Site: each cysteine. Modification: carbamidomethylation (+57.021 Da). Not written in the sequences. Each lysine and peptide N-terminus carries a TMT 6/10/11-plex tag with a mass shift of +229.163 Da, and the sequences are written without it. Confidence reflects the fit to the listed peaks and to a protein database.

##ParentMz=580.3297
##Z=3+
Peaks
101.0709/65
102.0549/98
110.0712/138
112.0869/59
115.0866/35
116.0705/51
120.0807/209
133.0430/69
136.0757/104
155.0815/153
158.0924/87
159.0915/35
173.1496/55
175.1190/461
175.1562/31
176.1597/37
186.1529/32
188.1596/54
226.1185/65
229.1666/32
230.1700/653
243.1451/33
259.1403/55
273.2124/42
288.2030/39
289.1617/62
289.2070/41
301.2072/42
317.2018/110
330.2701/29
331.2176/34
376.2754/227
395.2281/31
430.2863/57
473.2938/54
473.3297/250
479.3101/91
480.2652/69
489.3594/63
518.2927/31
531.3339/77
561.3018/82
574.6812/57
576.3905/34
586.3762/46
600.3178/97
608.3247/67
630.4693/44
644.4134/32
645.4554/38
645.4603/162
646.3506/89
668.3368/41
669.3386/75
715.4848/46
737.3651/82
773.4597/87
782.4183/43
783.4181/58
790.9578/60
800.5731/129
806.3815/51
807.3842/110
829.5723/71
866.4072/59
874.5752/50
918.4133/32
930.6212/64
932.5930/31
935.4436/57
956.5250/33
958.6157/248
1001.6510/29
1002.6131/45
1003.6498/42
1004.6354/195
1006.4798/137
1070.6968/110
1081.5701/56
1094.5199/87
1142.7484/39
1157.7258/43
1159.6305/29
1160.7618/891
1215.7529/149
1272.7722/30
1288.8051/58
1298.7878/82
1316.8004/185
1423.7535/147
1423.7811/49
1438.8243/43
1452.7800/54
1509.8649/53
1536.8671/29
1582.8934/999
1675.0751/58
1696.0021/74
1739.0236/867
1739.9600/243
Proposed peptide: SYQEELDKLR, probability 90%
PTMs: only the fixed ones | Molecular formula: C71[13C]8H129N17[15N]2O24 | Theoretical neutral mass: 1737.9667 Da | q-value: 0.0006 | From protein: FK506-binding protein 15 (FKBP15, Q5T1M5) | Residues: 767-776 | Species: Homo sapiens | Measured neutral mass: 1737.967 Da | Residues whose order the peaks leave open: L6-D7
Annotation:
y1: 175.1190
y2: 288.2030
y3: 645.4603
y6: 1002.6131
b1: 317.2018
b2: 480.2652
b3: 608.3247
b4: 737.3651
b5: 866.4072
b7: 1094.5199
y1-NH3: 158.0924
a1: 289.2070
Imm-Q: 101.0709
Imm-E: 102.0549
Imm-R-NH3: 112.0869
Imm-Y: 136.0757
tag ion: 230.1700

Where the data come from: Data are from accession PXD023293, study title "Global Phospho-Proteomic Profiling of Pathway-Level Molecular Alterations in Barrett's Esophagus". The sample analysed here came from Homo sapiens. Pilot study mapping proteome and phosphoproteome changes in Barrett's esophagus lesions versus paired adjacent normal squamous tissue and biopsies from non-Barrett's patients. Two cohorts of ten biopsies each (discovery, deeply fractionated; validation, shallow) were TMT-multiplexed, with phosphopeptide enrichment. Sample conditions: material: esophageal biopsy; multiplexed: Barrett's esophagus, paired adjacent normal and non-Barrett's control biopsies. Digestion protease: trypsin. Acquisition instrument: Q Exactive HF-X. Multiply charged fragments may be listed at their singly charged m/z, since the data were charge-deconvoluted.